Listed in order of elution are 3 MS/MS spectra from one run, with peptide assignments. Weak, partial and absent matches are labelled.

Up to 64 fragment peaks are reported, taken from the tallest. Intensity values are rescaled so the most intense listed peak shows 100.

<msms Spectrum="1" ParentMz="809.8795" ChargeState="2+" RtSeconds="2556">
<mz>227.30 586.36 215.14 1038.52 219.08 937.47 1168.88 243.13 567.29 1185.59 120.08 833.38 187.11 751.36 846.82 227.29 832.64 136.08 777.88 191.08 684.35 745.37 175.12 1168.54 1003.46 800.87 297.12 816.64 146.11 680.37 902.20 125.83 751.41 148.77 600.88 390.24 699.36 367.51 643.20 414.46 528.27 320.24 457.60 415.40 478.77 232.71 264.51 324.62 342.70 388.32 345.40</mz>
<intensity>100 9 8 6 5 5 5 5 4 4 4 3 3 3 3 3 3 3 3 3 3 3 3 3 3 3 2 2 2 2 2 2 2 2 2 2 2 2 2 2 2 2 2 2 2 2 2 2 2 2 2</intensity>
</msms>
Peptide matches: {"M(ox)AGGTFTGEALQYTR": "99%"}
Modifications: oxidation on M1 | Bonds covered: 8 of 14 | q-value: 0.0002 | Residues the ladder does not order: M1-A2, G3-T5, G8-E9, Q12-T14
Annotation: 120.08 = imm(F); 136.08 = imm(Y); 175.12 = y(1); 191.08 = a(2); 219.08 = b(2); 567.29 = y(4); 680.37 = y(5); 751.41 = y(6); 777.88 = p-64(2+); 800.87 = p-18(2+); 937.47 = y(8); 1038.52 = y(9); 1185.59 = y(10)

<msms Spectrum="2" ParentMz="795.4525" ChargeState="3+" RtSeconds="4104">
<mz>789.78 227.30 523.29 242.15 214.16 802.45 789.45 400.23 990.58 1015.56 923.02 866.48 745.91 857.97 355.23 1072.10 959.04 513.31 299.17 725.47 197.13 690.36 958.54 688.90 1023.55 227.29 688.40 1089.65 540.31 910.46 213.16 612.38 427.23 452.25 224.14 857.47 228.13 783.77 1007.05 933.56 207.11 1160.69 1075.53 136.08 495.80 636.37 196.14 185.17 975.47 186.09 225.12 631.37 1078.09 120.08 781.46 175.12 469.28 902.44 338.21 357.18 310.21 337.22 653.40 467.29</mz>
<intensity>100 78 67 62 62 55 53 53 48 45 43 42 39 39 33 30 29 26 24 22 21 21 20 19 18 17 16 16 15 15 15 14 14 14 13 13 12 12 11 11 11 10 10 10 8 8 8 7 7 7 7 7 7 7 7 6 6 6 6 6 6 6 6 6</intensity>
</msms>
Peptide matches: {"QLINALQIN(deam)NTAVGHALVLPAGR": "80%", "QLINALQINN(deam)TAVGHALVLPAGR": "15%"}
Annotation, assuming the first: 175.12 = y(1); 185.17 = int LV-28; 186.09 = int NA; 213.16 = int LV; 214.16 = a(2); 224.14 = b(2)-18; 225.12 = b(2)-17; 228.13 = int IN; 242.15 = b(2); 299.17 = int INA; 310.21 = int VLP; 337.22 = b(3)-18; 338.21 = b(3)-17; 355.23 = b(3); 357.18 = int QIN(deam); 400.23 = y(4); 427.23 = int NALQ; 452.25 = b(4)-17; 467.29 = y(9)(2+); 469.28 = b(4); 495.80 = y(10)(2+); 513.31 = y(5); 523.29 = b(5)-17; 540.31 = b(5); 612.38 = y(6); 631.37 = y(13)(2+); 636.37 = b(6)-17; 653.40 = b(6); 688.40 = y(14)(2+); 688.90 = y(14)(2+) iso1; 725.47 = y(7); 745.91 = y(15)(2+); 781.46 = b(7); 789.45 = p-18(3+); 789.78 = p-17(3+); 802.45 = y(16)(2+); 857.47 = y(17)-18(2+); 857.97 = y(17)-17(2+); 866.48 = y(17)(2+); 923.02 = y(18)(2+); 933.56 = y(9); 958.54 = y(19)(2+); 959.04 = y(19)(2+) iso1; 990.58 = y(10); 1007.05 = y(20)-17(2+); 1015.56 = y(20)(2+); 1072.10 = y(21)(2+); 1089.65 = y(11); 1160.69 = y(12)

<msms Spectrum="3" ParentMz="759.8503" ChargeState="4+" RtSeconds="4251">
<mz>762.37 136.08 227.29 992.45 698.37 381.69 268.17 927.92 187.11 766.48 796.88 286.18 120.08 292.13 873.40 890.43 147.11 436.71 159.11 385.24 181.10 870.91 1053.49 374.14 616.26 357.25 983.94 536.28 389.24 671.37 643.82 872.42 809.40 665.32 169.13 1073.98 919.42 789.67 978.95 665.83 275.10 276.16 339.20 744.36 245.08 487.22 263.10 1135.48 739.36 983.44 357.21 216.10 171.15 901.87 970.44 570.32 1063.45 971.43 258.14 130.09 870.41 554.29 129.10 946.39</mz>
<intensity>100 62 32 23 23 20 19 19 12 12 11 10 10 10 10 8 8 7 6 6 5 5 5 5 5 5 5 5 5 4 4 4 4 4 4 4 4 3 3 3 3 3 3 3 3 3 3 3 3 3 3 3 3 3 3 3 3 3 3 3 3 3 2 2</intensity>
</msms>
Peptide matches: {"VSVVANTPSGPVEAFDFDEYQPEM(ox)LEK, carrying a sodium ion in place of a proton (+21.982 Da) at an undetermined site": "90%"}
Annotation: 120.08 = imm(F); 129.10 = y(1)-18; 130.09 = y(1)-17; 136.08 = imm(Y); 147.11 = y(1); 159.11 = a(2); 187.11 = b(2); 216.10 = int NT; 245.08 = int DE; 258.14 = y(2)-18; 263.10 = int FD; 268.17 = b(3)-18; 276.16 = y(2); 286.18 = b(3); 292.13 = int YQ; 357.21 = int SVVA; 357.25 = a(4); 374.14 = int PEM(ox); 381.69 = y(6)(2+); 385.24 = b(4); 389.24 = y(3); 436.71 = y(7)-18(2+); 487.22 = int PEM(ox)L; 536.28 = y(4); 570.32 = b(6); 616.26 = int PEM(ox)LE; 665.32 = y(5); 671.37 = b(7); 698.37 = y(6)-64; 744.36 = y(6)-18; 762.37 = y(6); 872.42 = y(7)-18; 873.40 = y(7)-17; 890.43 = y(7); 1053.49 = y(8)

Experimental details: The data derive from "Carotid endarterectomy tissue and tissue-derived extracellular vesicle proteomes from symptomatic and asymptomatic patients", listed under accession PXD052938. In terms of species, the sample is from Homo sapiens. The proteins were cleaved with trypsin. Instrument used: Orbitrap Exploris 480. Fragmentation used: HCD.